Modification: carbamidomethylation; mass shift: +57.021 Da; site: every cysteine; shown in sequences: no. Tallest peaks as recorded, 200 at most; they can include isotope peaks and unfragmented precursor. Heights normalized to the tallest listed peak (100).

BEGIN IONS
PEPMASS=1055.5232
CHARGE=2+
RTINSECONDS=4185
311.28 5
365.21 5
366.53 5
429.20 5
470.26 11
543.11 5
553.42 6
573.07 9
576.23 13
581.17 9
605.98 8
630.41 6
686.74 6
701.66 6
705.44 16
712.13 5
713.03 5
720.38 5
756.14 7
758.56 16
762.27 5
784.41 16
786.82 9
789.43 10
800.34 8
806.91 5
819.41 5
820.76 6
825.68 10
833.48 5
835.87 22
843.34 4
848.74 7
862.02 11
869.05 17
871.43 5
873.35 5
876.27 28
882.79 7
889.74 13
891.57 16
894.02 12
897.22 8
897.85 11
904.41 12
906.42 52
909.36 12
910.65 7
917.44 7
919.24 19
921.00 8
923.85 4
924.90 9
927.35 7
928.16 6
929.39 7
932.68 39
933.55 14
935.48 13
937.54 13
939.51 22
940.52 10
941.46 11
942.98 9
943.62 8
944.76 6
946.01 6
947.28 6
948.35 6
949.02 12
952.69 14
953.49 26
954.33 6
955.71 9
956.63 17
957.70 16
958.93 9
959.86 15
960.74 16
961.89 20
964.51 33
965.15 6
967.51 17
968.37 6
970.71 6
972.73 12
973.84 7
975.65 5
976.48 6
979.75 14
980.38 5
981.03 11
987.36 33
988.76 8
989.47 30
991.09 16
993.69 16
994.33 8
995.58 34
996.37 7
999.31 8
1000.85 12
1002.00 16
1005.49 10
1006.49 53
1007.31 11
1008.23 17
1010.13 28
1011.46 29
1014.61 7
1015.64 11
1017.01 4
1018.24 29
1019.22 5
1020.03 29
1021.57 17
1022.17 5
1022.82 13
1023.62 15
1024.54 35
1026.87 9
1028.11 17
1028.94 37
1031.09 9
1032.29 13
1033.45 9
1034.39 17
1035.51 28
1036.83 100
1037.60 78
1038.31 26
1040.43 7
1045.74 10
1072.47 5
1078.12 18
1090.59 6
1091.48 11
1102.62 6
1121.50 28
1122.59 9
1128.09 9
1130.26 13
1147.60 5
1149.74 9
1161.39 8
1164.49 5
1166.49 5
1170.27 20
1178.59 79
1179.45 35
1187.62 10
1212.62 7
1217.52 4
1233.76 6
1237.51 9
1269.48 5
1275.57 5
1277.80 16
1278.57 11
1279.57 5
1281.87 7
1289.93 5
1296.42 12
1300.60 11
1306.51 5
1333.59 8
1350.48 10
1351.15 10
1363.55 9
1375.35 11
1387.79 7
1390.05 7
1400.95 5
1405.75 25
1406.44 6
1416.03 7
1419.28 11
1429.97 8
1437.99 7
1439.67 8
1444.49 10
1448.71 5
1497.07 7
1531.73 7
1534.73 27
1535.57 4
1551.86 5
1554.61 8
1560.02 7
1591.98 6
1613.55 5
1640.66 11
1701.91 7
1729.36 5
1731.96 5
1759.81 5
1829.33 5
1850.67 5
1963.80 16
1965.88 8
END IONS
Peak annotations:
y4 470.26
y8 906.42
y10 1121.50
y11 1178.59
y13 1405.75
y14 1534.73
y18^2 1020.03
b5 576.23
b6 705.44
b7 833.48
b9 989.47
b10 1090.59
b12 1275.57
b15 1640.66
b10-H2O 1072.47
b11-NH3 1187.62
a8 904.41
y10 13C 1122.59
y11 13C 1179.45
Match: AIDIYEQVGTNAM[Dioxidation]DSPLLK
Estimated probability: 90%
Other contenders: none in contention
Modified residues: dioxidation on M13
Calculated monoisotopic mass: 2109.0300 Da
Share of listed intensity explained: 16%
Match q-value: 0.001
From protein: Alpha-soluble NSF attachment protein (NAPA, P54920)
Precursor neutral mass: 2109.032 Da

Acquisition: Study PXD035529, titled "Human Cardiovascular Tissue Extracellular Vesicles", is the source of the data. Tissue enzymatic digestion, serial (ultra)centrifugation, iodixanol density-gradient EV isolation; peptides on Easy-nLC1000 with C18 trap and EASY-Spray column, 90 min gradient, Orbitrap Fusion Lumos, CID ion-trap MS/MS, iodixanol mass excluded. Experimental condition: organism: Homo sapiens; material: aortic valve tissue extracellular vesicles. Digestion enzyme: trypsin. The fragmentation method was CID, and the measurements were made on Orbitrap Fusion Lumos. Fragment masses are of low resolution, good to about 0.5 m/z.